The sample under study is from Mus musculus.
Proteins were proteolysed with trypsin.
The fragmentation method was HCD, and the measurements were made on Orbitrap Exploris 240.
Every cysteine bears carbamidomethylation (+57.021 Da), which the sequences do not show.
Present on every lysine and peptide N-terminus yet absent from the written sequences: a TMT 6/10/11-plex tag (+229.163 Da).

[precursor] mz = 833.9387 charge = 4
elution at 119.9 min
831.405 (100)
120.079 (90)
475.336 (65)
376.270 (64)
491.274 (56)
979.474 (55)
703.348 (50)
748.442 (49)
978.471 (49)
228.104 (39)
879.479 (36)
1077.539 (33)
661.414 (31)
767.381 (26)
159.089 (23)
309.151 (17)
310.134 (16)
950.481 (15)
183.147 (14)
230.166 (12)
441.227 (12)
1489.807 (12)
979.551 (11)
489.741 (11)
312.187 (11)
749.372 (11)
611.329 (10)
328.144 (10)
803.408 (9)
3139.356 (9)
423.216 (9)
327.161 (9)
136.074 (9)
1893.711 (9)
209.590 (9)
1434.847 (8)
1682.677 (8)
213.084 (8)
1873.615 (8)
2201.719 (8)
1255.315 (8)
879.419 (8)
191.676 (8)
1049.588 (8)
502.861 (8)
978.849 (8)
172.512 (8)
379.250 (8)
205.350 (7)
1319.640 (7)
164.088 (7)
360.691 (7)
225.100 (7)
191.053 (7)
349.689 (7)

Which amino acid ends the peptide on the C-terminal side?
It is lysine (K).

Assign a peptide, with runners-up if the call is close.
* NFPDQFVPITEPTQPETIAVMSWVK: 99%

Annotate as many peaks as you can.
{"immonium F": 120.079, "immonium W": 159.089, "internal PD": 213.084, "whole tag": 230.166, "internal PTQ-H2O": 309.151, "internal TEP-H2O": 310.134, "internal PIT": 312.187, "internal PTQ": 327.161, "internal TEP": 328.144, "y1": 376.270, "internal PITE": 441.227, "y2": 475.336, "b2": 491.274, "internal PETIAV": 611.329, "y3": 661.414, "b4": 703.348, "y4": 748.442, "a5": 803.408, "b5": 831.405, "y5": 879.479, "a6": 950.481, "b6": 978.471, "b6+i": 979.474, "y7": 1049.588, "b7": 1077.539, "y11": 1489.807}

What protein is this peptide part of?
Carboxypeptidase D (Cpd, O89001), residues 635 to 659.

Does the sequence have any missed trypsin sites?
No site was missed.

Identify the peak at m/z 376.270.
m/z 376.270, ion y1, the last residue (K), charge 1+.

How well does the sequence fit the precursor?
m/z (calc) = 833.9465; error = -9.3 ppm.